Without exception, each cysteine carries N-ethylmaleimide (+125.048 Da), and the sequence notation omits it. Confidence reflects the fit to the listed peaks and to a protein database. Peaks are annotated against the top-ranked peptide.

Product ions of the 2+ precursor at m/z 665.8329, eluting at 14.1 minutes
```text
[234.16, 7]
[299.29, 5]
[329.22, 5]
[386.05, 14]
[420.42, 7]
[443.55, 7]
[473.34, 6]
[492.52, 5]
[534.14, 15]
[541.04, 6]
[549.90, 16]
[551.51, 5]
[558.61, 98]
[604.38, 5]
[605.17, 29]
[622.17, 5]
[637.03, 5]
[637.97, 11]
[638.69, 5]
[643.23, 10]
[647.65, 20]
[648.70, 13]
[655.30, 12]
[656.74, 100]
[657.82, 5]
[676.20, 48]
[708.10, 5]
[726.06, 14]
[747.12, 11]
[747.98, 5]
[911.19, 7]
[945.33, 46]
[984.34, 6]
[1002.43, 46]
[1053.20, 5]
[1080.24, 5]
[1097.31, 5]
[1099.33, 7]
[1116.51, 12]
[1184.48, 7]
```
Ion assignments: 234.16 = y2; 329.22 = b3; 386.05 = b4; 473.34 = y10²⁺; 534.14 = y5; 549.90 = y12-H2O²⁺; 558.61 = y12²⁺; 605.17 = y6; 637.03 = b7-H2O; 637.97 = b7-NH3; 655.30 = b7; 656.74 = precursor-H2O²⁺; 676.20 = y7; 708.10 = b8-H2O; 726.06 = b8; 747.12 = y8; 747.98 = y8+i; 911.19 = b10; 945.33 = y10; 984.34 = y11-H2O; 1002.43 = y11; 1080.24 = b12-NH3; 1097.31 = b12; 1099.33 = y12-NH3; 1116.51 = y12; 1184.48 = b13
Best candidate: DVNGPTAAANSVSK, 99%
PTMs: none
Calculated mass: 1329.6525 Da
Precursor mass error: -0.9 ppm
Backbone bonds with an ion: 10 of 13
Precursor neutral mass: 1329.651 Da
Stretches of unproven order: D1-V2, P5-T6, S11-V12

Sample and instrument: The peptides result from digestion with trypsin. The instrument in this experiment was Orbitrap Fusion Lumos; ions were fragmented by CID. Fragment m/z values are accurate only to about 0.5.